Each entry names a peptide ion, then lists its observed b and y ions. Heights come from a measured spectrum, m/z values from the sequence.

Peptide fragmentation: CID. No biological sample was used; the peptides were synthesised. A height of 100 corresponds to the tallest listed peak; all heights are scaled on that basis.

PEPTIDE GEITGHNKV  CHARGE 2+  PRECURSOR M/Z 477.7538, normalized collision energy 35
187.071 29 b2
246.181 7 y2
249.145 4 y4++
277.656 1 y5++
300.155 17 b3
328.180 13 y6++
355.167 6 b7++
360.224 29 y3
384.722 100 y7++
401.203 46 b4
419.214 70 b8++
458.225 7 b5
497.283 11 y4
554.305 43 y5
595.283 21 b6
655.352 84 y6
709.326 11 b7
768.436 29 y7
837.421 7 b8

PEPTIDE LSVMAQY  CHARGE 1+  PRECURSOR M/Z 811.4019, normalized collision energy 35
300.192 21 b3
310.140 15 y2
381.177 14 y3
431.232 10 b4
502.269 37 b5
512.217 21 y4
611.286 19 y5
630.328 100 b6
698.318 1 y6

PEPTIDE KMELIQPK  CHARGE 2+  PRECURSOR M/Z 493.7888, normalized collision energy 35
243.158 4 y4++
244.166 16 y2
260.143 3 b2
372.224 7 y3
389.185 3 b3
429.741 1 y7++
485.308 100 y4
502.269 2 b4
598.392 15 y5
615.353 8 b5
727.435 47 y6
743.412 16 b6
840.465 1 b7
858.475 73 y7

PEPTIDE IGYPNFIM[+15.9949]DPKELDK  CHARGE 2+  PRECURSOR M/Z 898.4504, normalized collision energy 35
375.224 4 y3
504.266 3 y4
545.272 2 b5
626.318 3 y10++
683.340 2 y11++
692.340 6 b6
711.342 8 b12++
729.414 76 y6
731.866 100 y12++
805.424 6 b7
813.398 23 y13++
825.398 11 b14++
841.908 7 y14++
844.441 8 y7
952.460 2 b8
991.477 14 y8
1067.487 44 b9
1104.561 14 y9
1251.629 7 y10
1292.634 2 b11
1365.672 3 y11
1421.677 3 b12
1462.725 6 y12
1534.761 3 b13
1649.788 3 b14

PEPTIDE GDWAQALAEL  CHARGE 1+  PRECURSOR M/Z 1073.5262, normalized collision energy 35
558.231 1 b5
629.268 7 b6
644.361 3 y6
715.398 2 y7
742.352 27 b7
813.389 48 b8
901.478 2 y8
942.432 100 b9

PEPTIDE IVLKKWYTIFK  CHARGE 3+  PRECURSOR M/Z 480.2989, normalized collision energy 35
213.160 6 b2
294.181 2 y2
407.265 1 y3
429.231 1 y6++
493.279 2 y7++
508.313 3 y4
557.326 7 y8++
582.434 2 b5
613.868 100 y9++
663.403 18 y10++
671.376 3 y5
857.456 3 y6
985.551 4 y7

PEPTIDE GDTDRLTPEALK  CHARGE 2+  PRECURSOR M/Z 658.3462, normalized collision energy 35
260.197 6 y2
331.234 13 y3
428.712 2 b8++
460.277 1 y4
464.285 26 y8++
493.233 3 b9++
521.798 1 y9++
528.751 13 b10++
545.231 5 b5
557.329 25 y5
572.322 100 y10++
585.293 3 b11++
759.363 27 b7
771.461 4 y7
856.416 1 b8
985.458 25 b9
1056.496 31 b10
1169.580 38 b11